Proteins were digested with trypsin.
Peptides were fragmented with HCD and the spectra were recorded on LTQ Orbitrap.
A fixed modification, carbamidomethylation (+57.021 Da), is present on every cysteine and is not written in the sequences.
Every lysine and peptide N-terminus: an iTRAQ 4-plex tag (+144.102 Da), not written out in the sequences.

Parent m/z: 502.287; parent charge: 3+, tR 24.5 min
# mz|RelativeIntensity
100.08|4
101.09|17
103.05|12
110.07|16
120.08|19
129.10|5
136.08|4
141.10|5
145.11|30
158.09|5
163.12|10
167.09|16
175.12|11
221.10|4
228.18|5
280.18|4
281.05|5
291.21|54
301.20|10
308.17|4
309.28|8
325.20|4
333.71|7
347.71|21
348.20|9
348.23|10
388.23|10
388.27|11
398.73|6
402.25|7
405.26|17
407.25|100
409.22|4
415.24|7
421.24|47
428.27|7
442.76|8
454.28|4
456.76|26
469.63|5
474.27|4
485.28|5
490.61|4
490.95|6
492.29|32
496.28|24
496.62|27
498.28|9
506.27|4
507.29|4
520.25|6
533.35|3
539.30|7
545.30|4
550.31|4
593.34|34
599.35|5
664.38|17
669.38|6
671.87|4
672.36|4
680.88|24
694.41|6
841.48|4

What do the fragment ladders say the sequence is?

The precursor is at m/z 502.287, its charge is 3+, and its neutral mass is 1503.839 Da.

y-ion ladder, read starting at the C-terminus, from H2O plus a proton (19.018):
y1 291.21: +272.19 = K(+144.10)
y2 405.26: +114.05 = N
y3 492.29: +87.03 = S
y4 593.34: +101.05 = T
y5 664.38: +71.04 = A
Last y ion to whole peptide (MH+): 840.47 = a gap, left open

b-ion series, N-terminus onward, starting at 1.007 (a proton):
b1 308.17: +307.16 = Y with the terminal +144.10
b3 694.41: +386.24 = tentatively K(+144.10) + N, order unknown
b4 841.48: +147.07 = F

What the steps support is Y{386.24}FATSNK; they leave the rest open.

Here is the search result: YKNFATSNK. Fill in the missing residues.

Gap 386.24 -> K(itraq4)N (386.240)
The peptide's calculated mass is 1503.841 Da.

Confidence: 0.99
Peak labels: immonium F = 120.08, immonium Y = 136.08, cleaved tag = 145.11, a1 = 280.18, y1 = 291.21, b1 = 308.17, b3^2 = 347.71, y2-17 = 388.23, y2 = 405.26, b4^2 = 421.24, b5^2 = 456.76, y3-18 = 474.27, y3 = 492.29, parent-18^3 = 496.28, parent-17^3 = 496.62, b6-18^2 = 498.28, b6^2 = 507.29, y4 = 593.34, y8^2 = 599.35, y5 = 664.38, b3 = 694.41, b4 = 841.48